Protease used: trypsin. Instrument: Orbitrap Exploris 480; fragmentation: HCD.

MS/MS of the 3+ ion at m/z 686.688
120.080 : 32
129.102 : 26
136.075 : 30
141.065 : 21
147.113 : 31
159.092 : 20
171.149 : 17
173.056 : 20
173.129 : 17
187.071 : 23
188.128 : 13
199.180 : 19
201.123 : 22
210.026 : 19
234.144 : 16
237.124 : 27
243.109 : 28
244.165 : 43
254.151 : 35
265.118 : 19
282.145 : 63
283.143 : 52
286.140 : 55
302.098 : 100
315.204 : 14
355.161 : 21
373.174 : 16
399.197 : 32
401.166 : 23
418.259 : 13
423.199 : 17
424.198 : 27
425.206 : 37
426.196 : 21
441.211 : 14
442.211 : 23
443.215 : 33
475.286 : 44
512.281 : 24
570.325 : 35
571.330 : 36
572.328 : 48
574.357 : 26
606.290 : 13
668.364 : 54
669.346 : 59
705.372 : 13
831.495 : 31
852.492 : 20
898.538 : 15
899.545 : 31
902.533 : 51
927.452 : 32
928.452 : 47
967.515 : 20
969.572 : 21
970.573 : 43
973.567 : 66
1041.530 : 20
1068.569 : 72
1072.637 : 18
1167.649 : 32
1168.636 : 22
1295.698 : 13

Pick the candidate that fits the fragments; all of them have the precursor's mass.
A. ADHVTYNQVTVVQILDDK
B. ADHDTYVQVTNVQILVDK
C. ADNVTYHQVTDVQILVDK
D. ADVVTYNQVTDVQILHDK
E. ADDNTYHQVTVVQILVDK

D (ADVVTYNQVTDVQILHDK).

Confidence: 99%
Assignments: 147.11 = y1 | 399.20 = y3 | 512.28 = y4 | 852.49 = y7 | 967.52 = y8 | 1068.57 = y9 | 1295.70 = y11 | 705.37 = y12(2+) | 187.07 = b2 | 286.14 = b3 | 129.10 = y1-H2O | 136.08 = imm Y